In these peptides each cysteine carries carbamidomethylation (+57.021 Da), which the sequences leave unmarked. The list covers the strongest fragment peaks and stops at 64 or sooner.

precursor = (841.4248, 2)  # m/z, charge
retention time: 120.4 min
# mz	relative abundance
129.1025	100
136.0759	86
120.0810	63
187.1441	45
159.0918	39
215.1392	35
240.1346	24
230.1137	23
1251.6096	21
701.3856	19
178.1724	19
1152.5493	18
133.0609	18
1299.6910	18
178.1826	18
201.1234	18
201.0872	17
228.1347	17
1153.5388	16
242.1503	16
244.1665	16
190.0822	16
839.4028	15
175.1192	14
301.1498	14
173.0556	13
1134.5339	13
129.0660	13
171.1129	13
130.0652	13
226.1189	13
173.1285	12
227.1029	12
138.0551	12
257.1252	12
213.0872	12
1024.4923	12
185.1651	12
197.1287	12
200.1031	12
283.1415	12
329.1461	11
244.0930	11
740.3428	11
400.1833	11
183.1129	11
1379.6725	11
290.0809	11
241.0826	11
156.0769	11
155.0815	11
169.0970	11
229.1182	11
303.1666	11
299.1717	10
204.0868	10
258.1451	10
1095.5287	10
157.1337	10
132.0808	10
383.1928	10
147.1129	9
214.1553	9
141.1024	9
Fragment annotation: 133.0609: y1 | 173.0556: y2-NH3 | 190.0822: y2 | 290.0809: b2 | 303.1666: y3 | 740.3428: b6 | 839.4028: b7 | 1024.4923: b9 | 1095.5287: b10 | 1134.5339: b11-H2O | 1152.5493: b11 | 1251.6096: b12 | 1379.6725: b13
Proposed sequence: ECISIHVGQAGVQIGN
Estimated confidence: 0.99
Mods: only the fixed ones
Formula: C70H116N22O24S
Calculated mass: 1680.8254 Da
Mass error: +5.8 ppm
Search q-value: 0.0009
Precursor neutral mass: 1680.835 Da
Peptide ends: one end was not made by the enzyme
Residues whose order the peaks leave open: E1-C2, I3-H6, G8-Q9

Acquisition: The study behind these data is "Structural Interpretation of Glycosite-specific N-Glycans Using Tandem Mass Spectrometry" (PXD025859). Conditions of this sample: organism: Mus musculus; material: brain; treatment: hexosaminidase. Digestion protease: trypsin. Acquired on Orbitrap Fusion Lumos with HCD.